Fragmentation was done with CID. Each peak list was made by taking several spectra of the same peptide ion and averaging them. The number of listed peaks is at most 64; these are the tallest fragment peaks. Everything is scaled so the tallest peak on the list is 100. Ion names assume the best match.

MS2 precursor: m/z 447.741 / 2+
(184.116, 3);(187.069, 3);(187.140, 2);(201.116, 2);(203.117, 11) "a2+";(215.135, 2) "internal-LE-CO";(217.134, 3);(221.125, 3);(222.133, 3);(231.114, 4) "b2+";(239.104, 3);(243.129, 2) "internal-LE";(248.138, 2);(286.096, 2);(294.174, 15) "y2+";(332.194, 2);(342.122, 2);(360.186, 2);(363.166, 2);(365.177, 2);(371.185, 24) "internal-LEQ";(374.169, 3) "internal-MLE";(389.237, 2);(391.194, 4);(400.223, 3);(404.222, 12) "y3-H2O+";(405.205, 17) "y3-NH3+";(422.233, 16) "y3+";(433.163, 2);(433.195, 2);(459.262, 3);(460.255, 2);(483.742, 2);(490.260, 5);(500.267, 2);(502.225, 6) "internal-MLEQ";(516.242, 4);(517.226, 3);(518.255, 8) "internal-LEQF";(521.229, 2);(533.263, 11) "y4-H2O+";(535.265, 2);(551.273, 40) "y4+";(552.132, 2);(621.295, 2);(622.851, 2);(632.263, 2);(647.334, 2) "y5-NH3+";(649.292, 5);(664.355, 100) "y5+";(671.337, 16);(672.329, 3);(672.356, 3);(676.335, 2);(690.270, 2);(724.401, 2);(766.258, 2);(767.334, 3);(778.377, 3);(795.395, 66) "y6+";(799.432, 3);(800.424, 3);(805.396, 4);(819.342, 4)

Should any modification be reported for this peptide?
The answer is no.

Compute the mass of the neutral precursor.
By the relation M = (m/z − 1.00728) × 2, M is 893.467 Da.

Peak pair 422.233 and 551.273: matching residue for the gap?
The difference is 129.040, which corresponds to glutamate (E), residue mass 129.043.

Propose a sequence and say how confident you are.
VMLEQFK [secure]

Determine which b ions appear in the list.
b2.

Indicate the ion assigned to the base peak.
m/z 664.355: y5+, the last 5 residues (LEQFK), charge 1+.